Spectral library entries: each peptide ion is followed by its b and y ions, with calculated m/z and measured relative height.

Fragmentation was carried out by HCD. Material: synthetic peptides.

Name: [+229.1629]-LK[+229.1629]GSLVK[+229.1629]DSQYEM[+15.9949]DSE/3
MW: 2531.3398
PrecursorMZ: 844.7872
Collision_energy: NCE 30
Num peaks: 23
148.060 202 y1
235.092 291 y2
343.254 89 b1
350.760 152 b2^2+
379.270 25 b3^2+
422.786 126 b4^2+
479.328 164 b5^2+
497.155 126 y4
528.863 202 b6^2+
626.197 51 y5
700.512 51 b2
707.492 215 b7^2+
765.005 999 b8^2+
789.261 51 y6
808.521 215 b9^2+
872.550 480 b10^2+
954.082 341 b11^2+
957.650 38 b5
1004.351 51 y8
1018.603 493 b12^2+
1056.718 25 b6
1092.121 76 b13^2+
1149.635 51 b14^2+

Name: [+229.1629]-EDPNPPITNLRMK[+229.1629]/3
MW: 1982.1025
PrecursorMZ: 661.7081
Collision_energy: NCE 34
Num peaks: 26
332.212 20 y3^2+
359.213 210 b1
376.276 280 y1
388.754 30 y4^2+
445.776 20 y5^2+
474.240 999 b2
496.300 30 y6^2+
507.316 150 y2
571.292 90 b3
601.368 140 y8^2+
649.894 719 y9^2+
663.417 20 y3
685.335 579 b4
706.916 90 y10^2+
738.904 20 b11^2+
755.442 420 y11^2+
776.501 20 y4
782.388 40 b5
804.424 30 b12^2+
812.956 70 y12^2+
890.544 30 y5
991.592 70 y6
1093.573 20 b8
1104.676 50 y7
1201.729 200 y8
1298.782 230 y9

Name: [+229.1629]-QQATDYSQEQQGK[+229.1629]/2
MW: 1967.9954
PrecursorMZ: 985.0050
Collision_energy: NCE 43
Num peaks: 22
358.229 999 b1
376.276 300 y1
433.297 629 y2
486.287 719 b2
517.277 20 y7^2+
557.324 340 b3
561.356 280 y3
658.372 160 b4
689.414 180 y4
773.399 719 b5
818.457 120 y5
936.462 110 b6
946.516 60 y6
1023.494 90 b7
1033.548 70 y7
1151.553 40 b8
1196.611 80 y8
1280.596 40 b9
1311.638 30 y9
1408.654 20 b10
1412.686 20 y10
1483.723 10 y11

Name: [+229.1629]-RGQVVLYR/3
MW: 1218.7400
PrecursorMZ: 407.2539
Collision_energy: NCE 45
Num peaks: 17
175.119 999 y1
193.639 130 b1^2+
222.150 70 b2^2+
286.179 290 b3^2+
335.714 190 b4^2+
338.182 250 y2
385.248 110 b5^2+
386.271 40 b1
443.293 470 b2
451.266 340 y3
550.335 240 y4
571.351 130 b3
649.403 70 y5
670.420 140 b4
769.488 50 b5
777.462 20 y6
834.483 70 y7

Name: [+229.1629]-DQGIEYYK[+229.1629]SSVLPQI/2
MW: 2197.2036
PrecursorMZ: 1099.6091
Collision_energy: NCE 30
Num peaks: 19
260.160 20 y2
345.197 60 b1
357.213 330 y3
470.297 60 y4
473.256 30 b2
530.277 20 b3
643.361 40 b4
728.398 50 b8^2+
771.914 50 b9^2+
772.404 60 b5
815.430 160 b10^2+
864.964 430 b11^2+
921.506 999 b12^2+
935.467 30 b6
970.032 30 b13^2+
1034.062 110 b14^2+
1098.531 20 b7
1455.788 10 b8
1728.921 20 b11

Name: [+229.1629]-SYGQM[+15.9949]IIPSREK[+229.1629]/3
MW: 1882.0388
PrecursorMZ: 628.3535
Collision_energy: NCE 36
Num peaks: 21
317.202 375 b1
331.213 78 y3^2+
376.276 312 y1
423.256 500 y5^2+
479.798 187 y6^2+
480.266 203 b2
505.318 297 y2
536.340 140 y7^2+
537.287 219 b3
661.419 31 y3
665.346 780 b4
689.871 31 b10^2+
702.398 62 y10^2+
754.392 31 b11^2+
783.929 94 y11^2+
812.381 468 b5
845.504 999 y5
925.465 312 b6
958.588 203 y6
1038.549 109 b7
1071.672 78 y7

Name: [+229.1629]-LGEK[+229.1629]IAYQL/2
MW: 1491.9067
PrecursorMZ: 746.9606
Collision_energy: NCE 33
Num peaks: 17
260.160 70 y2
343.254 190 b1
400.276 40 b2
423.224 30 y3
443.792 150 b4^2+
500.334 320 b5^2+
529.318 100 b3
535.852 619 b6^2+
617.384 719 b7^2+
681.413 999 b8^2+
886.576 30 b4
964.603 60 y6
999.660 30 b5
1070.697 60 b6
1093.646 10 y7
1150.667 120 y8
1233.761 40 b7

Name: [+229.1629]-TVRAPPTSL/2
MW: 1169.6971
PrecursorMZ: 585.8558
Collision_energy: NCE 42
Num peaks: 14
132.102 200 y1
219.134 283 y2
329.216 83 b4^2+
331.218 266 b1
377.742 333 b5^2+
417.234 283 y4
426.269 166 b6^2+
430.286 266 b2
476.793 133 b7^2+
514.287 999 y5
520.309 233 b8^2+
657.424 83 b4
840.494 100 y8
952.578 50 b7

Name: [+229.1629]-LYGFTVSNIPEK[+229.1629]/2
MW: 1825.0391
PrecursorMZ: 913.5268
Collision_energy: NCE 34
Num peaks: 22
343.254 430 b1
376.276 350 y1
505.318 60 y2
506.318 190 b2
563.339 180 b3
602.371 999 y3
710.407 210 b4
715.455 100 y4
811.455 260 b5
829.498 50 y5
910.524 140 b6
916.530 150 y6
997.556 150 b7
1015.599 60 y7
1111.599 340 b8
1116.646 50 y8
1224.683 160 b9
1263.715 10 y9
1320.736 30 y10
1321.735 20 b10
1450.778 10 b11
1483.799 40 y11